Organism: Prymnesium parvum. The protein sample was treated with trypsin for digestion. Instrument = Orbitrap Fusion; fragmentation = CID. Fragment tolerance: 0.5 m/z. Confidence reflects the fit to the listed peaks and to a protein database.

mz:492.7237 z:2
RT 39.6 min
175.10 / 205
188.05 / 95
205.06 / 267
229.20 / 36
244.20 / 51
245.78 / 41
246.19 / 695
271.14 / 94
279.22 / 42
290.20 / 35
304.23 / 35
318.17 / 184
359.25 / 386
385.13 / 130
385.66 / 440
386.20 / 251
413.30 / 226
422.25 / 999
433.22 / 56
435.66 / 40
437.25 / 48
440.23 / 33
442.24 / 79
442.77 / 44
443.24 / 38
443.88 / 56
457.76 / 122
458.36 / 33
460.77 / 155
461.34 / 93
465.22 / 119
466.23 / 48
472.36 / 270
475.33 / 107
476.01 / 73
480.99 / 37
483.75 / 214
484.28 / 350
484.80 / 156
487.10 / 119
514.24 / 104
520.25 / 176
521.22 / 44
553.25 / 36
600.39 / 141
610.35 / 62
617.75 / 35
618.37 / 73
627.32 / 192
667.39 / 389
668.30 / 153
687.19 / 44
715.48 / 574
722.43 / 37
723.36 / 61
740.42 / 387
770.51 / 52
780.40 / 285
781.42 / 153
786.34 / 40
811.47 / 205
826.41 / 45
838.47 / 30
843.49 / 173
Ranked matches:
#1 GM[Oxidation]IFSEER (0.99)
PTMs: oxidation on M2; Elemental formula: C41H65N11O15S; Mass error: -5.5 ppm; Intensity explained: 24%; Backbone bonds with an ion: 6 of 7; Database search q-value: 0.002; Species: Prymnesium parvum
Explained peaks:
667.39 → y5
780.40 → y6
205.06 → b2
483.75 → prec-H2O++
175.10 → y1
318.17 → b3
520.25 → y4
668.30 → y5 isotope
781.42 → y6 isotope
465.22 → b4
433.22 → y3
466.23 → b4 isotope
437.25 → a4
521.22 → y4 isotope
290.20 → a3
304.23 → y2